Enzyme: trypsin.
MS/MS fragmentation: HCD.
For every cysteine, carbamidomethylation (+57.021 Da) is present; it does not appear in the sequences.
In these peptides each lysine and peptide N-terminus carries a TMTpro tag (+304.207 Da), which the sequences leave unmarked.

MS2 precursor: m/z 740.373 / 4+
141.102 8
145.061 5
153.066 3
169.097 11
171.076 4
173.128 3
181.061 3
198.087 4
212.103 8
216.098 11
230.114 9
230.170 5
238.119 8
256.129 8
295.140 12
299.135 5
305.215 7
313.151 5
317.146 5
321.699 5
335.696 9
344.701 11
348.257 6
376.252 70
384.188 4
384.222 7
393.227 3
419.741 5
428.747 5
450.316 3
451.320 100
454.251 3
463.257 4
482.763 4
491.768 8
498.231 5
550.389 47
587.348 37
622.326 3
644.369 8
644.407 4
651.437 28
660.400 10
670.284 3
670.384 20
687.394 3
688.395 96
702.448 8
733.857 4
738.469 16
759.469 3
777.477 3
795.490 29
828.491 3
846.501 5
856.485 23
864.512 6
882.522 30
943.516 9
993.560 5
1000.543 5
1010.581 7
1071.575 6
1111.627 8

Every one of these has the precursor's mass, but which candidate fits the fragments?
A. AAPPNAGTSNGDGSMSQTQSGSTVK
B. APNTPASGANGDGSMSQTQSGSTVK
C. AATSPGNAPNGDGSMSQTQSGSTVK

Option B.

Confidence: very strong
Ions assigned: y1 451.320, b4 688.395, b1 376.252, y2 550.389, b3 587.348, y6 882.522, y5 795.490, y3 651.437, b6 856.485, b4-18 670.384, y4 738.469, int(PNT-18) 295.140, int(PA) 169.097, int(NT) 216.098, a4 660.400, int(QT) 230.114, b7 943.516, int(PN) 212.103, int(PAS) 256.129, int(PAS-18) 238.119, y8 1111.627, int(PA-28) 141.102, y7 1010.581, intact tag 305.215, b9 1071.575, a1 348.257, y6-18 864.512, int(SQT) 317.146, b8 1000.543, int(SG) 145.061, int(PASGAN) 498.231, int(SQT-18) 299.135, int(PNT) 313.151, y7-17 993.560, int(NT-18) 198.087, int(NTPA) 384.188, a6 828.491, y5-18 777.477